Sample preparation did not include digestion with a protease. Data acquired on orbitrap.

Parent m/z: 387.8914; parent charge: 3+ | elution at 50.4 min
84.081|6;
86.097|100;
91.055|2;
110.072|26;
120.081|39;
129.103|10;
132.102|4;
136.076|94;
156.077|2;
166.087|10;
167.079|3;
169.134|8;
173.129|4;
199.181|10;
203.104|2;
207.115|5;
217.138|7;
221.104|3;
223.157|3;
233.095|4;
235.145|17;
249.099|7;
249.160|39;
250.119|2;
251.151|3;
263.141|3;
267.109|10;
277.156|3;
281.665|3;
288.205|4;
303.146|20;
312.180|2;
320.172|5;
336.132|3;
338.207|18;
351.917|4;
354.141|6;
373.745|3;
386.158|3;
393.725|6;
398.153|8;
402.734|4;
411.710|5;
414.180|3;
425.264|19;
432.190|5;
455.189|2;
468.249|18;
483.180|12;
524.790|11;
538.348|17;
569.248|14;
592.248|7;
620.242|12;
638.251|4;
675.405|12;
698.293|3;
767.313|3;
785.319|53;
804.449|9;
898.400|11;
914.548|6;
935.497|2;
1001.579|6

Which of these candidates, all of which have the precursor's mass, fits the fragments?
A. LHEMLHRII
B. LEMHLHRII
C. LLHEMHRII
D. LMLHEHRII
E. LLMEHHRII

E; LLMEHHRII. Totals of matched b and y ions: 4 for A, 3 for B, 5 for C, 5 for D and 8 for E.

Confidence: 99%
Fragment annotation:
Imm-L/I: 86.097
Imm-H: 110.072
y5++: 338.207
y7++: 468.249
y4: 538.348
y5: 675.405
y8++: 524.790
a2: 199.181
y6: 804.449
internal-MEH: 398.153
y6-H2O++: 393.725
y1: 132.102
y7: 935.497